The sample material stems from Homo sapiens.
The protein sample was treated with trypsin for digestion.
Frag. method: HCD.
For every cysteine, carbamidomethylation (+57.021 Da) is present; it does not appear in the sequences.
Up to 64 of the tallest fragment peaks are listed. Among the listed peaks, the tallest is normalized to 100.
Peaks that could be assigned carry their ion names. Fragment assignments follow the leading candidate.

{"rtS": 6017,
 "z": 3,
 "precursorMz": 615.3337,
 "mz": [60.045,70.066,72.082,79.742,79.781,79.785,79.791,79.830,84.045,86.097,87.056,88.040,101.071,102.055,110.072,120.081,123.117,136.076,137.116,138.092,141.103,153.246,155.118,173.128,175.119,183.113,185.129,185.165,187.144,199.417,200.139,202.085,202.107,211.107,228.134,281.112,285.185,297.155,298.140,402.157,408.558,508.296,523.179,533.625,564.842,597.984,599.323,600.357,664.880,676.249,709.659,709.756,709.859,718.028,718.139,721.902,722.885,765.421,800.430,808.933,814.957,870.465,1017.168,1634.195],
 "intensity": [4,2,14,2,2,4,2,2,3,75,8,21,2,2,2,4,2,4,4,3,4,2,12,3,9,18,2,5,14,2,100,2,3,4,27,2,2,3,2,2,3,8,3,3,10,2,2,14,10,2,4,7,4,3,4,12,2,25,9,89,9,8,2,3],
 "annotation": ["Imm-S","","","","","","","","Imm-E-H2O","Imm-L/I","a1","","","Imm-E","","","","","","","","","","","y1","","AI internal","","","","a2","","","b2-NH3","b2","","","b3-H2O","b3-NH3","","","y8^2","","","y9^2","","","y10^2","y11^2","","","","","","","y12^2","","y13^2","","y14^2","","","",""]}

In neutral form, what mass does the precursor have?
1842.979 Da, i.e. (m/z − 1.00728) × 3.

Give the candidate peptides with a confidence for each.
NLSSNEAISLEEIRIR
Conf.: 0.99